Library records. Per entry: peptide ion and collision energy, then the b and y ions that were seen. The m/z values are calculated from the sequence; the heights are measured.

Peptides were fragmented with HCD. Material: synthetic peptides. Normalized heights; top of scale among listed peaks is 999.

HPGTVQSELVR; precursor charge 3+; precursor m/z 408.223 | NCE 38
175.119:999 y1
235.119:639 b2
274.187:300 y2
292.140:90 b3
387.271:450 y3
393.188:280 b4
492.257:140 b5
603.346:430 y5
620.315:20 b6
731.405:40 y6

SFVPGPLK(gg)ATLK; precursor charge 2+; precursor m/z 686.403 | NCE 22
235.108:170 b2
334.176:110 b3
519.819:999 y9^2+
569.353:140 y10^2+
884.556:20 y7
941.578:30 y8
1038.631:350 y9

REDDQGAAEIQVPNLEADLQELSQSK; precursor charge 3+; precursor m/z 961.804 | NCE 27
147.113:51 y1
234.145:152 y2
346.185:34 y6^2+
362.203:68 y3
386.665:68 b7^2+
401.178:68 b3
422.183:135 b8^2+
449.235:237 y4
486.704:305 b9^2+
516.205:186 b4
543.247:237 b10^2+
562.320:119 y5
607.276:203 b11^2+
644.263:68 b5
656.810:220 b12^2+
691.362:152 y6
701.285:51 b6
772.322:220 b7
786.399:728 y14^2+
818.900:34 b15^2+
819.421:203 y7
835.933:135 y15^2+
843.359:237 b8
932.505:119 y8
972.402:796 b9
1047.532:220 y9
1085.486:288 b10
1118.569:339 y10
1120.574:68 y21^2+
1213.544:457 b11
1247.611:254 y11
1312.613:762 b12
1325.633:34 b24^2+
1360.695:85 y12
1474.738:51 y13
1523.708:34 b14
1571.791:999 y14
1670.859:85 y15

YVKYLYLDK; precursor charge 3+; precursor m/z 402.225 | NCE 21
147.113:240 y1
188.116:70 y3^2+
262.140:440 y2
263.139:220 b2
269.647:270 y4^2+
277.652:20 b4^2+
326.189:40 y5^2+
334.194:60 b5^2+
375.224:999 y3
391.234:100 b3
415.726:50 b6^2+
471.768:999 y7^2+
472.268:490 b7^2+
521.303:839 y8^2+
529.781:10 b8^2+
538.287:999 y4
554.297:270 b4
651.371:130 y5
667.381:320 b5
814.435:340 y6
830.445:90 b6
942.529:20 y7
943.529:10 b7

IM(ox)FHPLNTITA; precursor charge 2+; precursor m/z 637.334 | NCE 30
191.103:999 y2
261.127:70 b2
378.199:30 b6^2+
435.221:200 b7^2+
485.744:470 b8^2+
519.277:110 y5
542.286:30 b9^2+
545.254:280 b4
592.810:210 b10^2+
642.307:20 b5
755.391:90 b6
869.434:250 b7
970.482:709 b8
1083.566:270 b9

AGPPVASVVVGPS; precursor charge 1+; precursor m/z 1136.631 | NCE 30
203.103:110 y2
226.119:90 b3
260.124:120 y3
323.171:90 b4
359.193:160 y4
422.240:739 b5
493.277:669 b6
580.309:280 b7
679.377:739 b8
778.446:999 b9
877.514:390 b10
934.536:170 b11
1008.572:150 y11

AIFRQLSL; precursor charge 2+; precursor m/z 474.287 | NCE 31
132.102:190 y1
185.128:110 b2
219.134:240 y2
616.357:330 b5
729.441:210 b6
763.446:999 y6
816.473:170 b7

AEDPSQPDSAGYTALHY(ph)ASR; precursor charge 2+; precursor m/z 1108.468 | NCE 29
175.119:30 y1
262.151:20 y2
316.114:30 b3
333.188:90 y3
500.199:30 b5
576.218:110 y4
628.257:300 b6
688.803:30 y12^2+
713.277:210 y5
794.843:350 y14^2+
826.361:80 y6
897.398:80 y7
950.915:999 y17^2+
998.445:200 y8
1008.428:120 y18^2+
1161.509:40 y9
1218.530:190 y10
1289.567:70 y11
1376.599:150 y12
1588.679:599 y14

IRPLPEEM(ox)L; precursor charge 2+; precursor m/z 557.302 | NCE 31
132.102:140 y1
270.192:280 b2
279.137:340 y2
353.716:130 b6^2+
418.237:140 b7^2+
480.329:839 b4
491.755:130 b8^2+
634.275:350 y5
706.425:579 b6
835.467:999 b7
844.412:110 y7
982.503:370 b8

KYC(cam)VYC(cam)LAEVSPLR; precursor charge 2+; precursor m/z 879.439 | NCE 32
175.119:100 y1
292.166:130 b2
385.256:130 y3
452.196:110 b3
472.288:270 y4
551.265:170 b4
571.356:260 y5
700.399:240 y6
714.328:90 b5
771.436:440 y7
874.359:50 b6
884.520:330 y8
987.443:70 b7
1044.551:629 y9
1058.480:50 b8
1187.522:40 b9
1207.614:999 y10
1286.591:50 b10
1306.682:360 y11
1373.623:30 b11
1466.713:420 y12
1629.776:140 y13

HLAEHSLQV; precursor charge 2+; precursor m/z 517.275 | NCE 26
118.086:40 y1
246.145:240 y2
251.150:220 b2
294.648:30 b5^2+
338.164:210 b6^2+
359.229:20 y3
394.706:170 b7^2+
451.230:40 b4
458.735:999 b8^2+
588.289:90 b5
675.321:130 b6
712.362:30 y6
783.400:170 y7
788.405:280 b7
896.484:110 y8
916.464:40 b8

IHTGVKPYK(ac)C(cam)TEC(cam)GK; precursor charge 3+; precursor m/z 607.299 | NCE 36
147.113:140 y1
204.134:190 y2
251.150:979 b2
352.198:80 b3
364.165:360 y3
462.699:20 y7^2+
493.208:90 y4
508.288:50 b5
592.757:280 y9^2+
594.255:190 y5
656.805:250 y10^2+
734.850:110 y12^2+
754.286:380 y6
785.374:250 y13^2+
853.903:20 y14^2+
924.391:300 y7
1087.455:180 y8
1184.507:999 y9
1312.602:70 y10